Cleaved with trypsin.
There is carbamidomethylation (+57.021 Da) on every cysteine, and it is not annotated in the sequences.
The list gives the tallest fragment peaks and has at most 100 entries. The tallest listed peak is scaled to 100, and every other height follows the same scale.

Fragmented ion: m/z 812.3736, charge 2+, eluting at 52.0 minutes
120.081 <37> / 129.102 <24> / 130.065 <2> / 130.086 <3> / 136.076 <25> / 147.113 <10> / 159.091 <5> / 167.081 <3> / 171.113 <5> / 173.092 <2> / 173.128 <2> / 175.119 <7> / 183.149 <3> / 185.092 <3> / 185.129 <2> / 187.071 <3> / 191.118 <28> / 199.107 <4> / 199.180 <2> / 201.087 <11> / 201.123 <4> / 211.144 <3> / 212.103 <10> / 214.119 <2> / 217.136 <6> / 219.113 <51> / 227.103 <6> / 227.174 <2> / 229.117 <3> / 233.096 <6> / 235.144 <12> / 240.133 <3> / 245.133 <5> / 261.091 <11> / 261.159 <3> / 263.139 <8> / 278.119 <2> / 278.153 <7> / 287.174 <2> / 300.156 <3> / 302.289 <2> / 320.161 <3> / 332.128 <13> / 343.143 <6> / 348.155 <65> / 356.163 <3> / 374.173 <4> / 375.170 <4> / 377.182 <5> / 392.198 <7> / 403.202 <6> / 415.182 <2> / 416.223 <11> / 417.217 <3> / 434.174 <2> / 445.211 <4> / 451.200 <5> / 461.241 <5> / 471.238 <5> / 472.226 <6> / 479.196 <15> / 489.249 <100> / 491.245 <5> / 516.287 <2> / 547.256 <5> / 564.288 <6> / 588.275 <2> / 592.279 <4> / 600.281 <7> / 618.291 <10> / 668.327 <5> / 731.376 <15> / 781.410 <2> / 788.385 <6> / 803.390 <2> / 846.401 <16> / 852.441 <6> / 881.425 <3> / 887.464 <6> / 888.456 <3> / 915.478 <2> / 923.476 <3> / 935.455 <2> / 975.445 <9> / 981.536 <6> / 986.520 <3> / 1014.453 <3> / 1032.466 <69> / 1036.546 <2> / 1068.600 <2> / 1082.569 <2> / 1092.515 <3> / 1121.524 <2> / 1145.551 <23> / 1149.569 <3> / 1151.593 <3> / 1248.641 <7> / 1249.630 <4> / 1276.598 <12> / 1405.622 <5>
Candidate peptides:
1) FAEMLGEDLEPNMK: 99%
Mods: none | Elemental formula: C70H110N16O24S2 | Precursor mass error: +0.4 ppm | Cleavages seen: 12 of 13 | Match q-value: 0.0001 | Neutral mass: 1622.733 Da | Stretches of unproven order: F1-A2
Peak assignments: 489.249 -> y4; 1032.466 -> y9; 348.155 -> b3; 219.113 -> b2; 120.081 -> Imm-F; 191.118 -> a2; 129.102 -> y1-H2O; 1145.551 -> y10; 846.401 -> y7; 479.196 -> b4; 731.376 -> y6; 332.128 -> internal-AEM; 1276.598 -> y11; 261.091 -> internal-EM; 201.087 -> internal-AE; 147.113 -> y1; 212.103 -> internal-PN; 618.291 -> y5; 975.445 -> y8; 600.281 -> y5-H2O; 278.153 -> y2; 392.198 -> y3; 564.288 -> a5; 233.096 -> internal-EM-CO; 217.136 -> internal-ML-CO; 472.226 -> y4-NH3; 343.143 -> internal-PNM; 227.103 -> internal-EP; 451.200 -> a4; 245.133 -> internal-ML; 1405.622 -> y12; 171.113 -> internal-LG; 471.238 -> y4-H2O; 445.211 -> internal-AEML; 199.107 -> internal-EP-CO; 374.173 -> internal-EML; 592.279 -> b5; 201.123 -> internal-DL-CO; 375.170 -> y3-NH3; 130.086 -> y1-NH3; 1014.453 -> y9-H2O; 229.117 -> internal-DL; 356.163 -> internal-EML-H2O; 300.156 -> internal-LGE; 320.161 -> a3; 187.071 -> internal-GE; 415.182 -> internal-LGED; 173.092 -> internal-AE-CO